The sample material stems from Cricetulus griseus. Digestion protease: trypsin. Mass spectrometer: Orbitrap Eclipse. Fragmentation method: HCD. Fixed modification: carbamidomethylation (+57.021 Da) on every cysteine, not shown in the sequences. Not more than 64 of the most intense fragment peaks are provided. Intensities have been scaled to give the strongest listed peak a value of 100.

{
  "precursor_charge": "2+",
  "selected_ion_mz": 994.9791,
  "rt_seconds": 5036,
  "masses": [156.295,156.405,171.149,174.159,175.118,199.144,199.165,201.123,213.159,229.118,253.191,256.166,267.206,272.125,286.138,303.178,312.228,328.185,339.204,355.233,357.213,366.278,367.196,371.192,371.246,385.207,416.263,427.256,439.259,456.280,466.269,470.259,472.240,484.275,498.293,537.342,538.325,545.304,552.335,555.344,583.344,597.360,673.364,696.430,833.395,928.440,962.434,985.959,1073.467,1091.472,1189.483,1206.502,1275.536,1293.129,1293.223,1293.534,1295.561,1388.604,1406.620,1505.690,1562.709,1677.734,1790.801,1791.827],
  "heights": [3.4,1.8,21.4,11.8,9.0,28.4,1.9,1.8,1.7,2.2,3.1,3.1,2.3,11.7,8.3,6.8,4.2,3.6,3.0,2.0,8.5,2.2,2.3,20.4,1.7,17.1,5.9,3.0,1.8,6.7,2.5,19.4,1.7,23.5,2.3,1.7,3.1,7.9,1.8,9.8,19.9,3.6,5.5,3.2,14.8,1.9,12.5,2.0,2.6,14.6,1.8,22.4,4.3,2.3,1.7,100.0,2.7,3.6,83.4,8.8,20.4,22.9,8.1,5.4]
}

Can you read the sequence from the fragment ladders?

Taking the precursor at m/z 994.9791 with its charge of 2+, we get a neutral mass of 1987.944 Da.

The y ions, taken from the C-terminus, build up from water plus a proton (19.018):
y1 175.118: +156.100 = R
y2 303.178: +128.060 = Q
y3 416.263: +113.085 = L/I
y4 545.304: +129.041 = E
y5 673.364: +128.060 = Q
y6 833.395: +160.031 = C(+57.02)
y7 962.434: +129.039 = E
y8 1091.472: +129.038 = E
y9 1206.502: +115.030 = D
y10 1293.534: +87.032 = S
y11 1406.620: +113.086 = L/I
y12 1505.690: +99.070 = V
y13 1562.709: +57.019 = G
y14 1677.734: +115.025 = D
From the final y ion to the full peptide (MH+): 311.22 = unidentified residues

With a proton (1.007) as the starting point, the b ladder from the N-terminus reads:
b2 199.144: +198.137 = tentatively V + V
b3 312.228: +113.084 = L/I
b4 427.256: +115.028 = D
b5 484.275: +57.019 = G
b6 583.344: +99.069 = V
b7 696.430: +113.086 = L/I

Result: <gap 198.137>LDGVLSDEECQELQR, incomplete where a mass is shown. Read L as L or I.

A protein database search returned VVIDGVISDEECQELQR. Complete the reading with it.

198.137 = VV (calculated 198.137)
Calculated mass 1987.952 Da; observed 1987.944 Da.

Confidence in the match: near certain, 99%
Peak identities: 1293.534: y10; 1406.620: y11; 199.144: b2; 484.275: b5; 1677.734: y14; 1206.502: y9; 171.149: a2; 1562.709: y13; 371.192: internal-QEL; 583.344: b6; 385.207: internal-VIDG; 833.395: y6; 1091.472: y8; 962.434: y7; 272.125: internal-DGV; 175.118: y1; 1505.690: y12; 357.213: internal-GVIS; 286.138: internal-IDG; 545.304: y4; 303.178: y2; 456.280: a5; 416.263: y3; 673.364: y5; 1275.536: y10-H2O; 312.228: b3; 328.185: internal-VID; 1388.604: y11-H2O; 696.430: b7; 427.256: b4; 1073.467: y8-H2O; 466.269: b5-H2O; 229.118: internal-ID; 1189.483: y9-NH3; 201.123: internal-IS; 213.159: internal-VI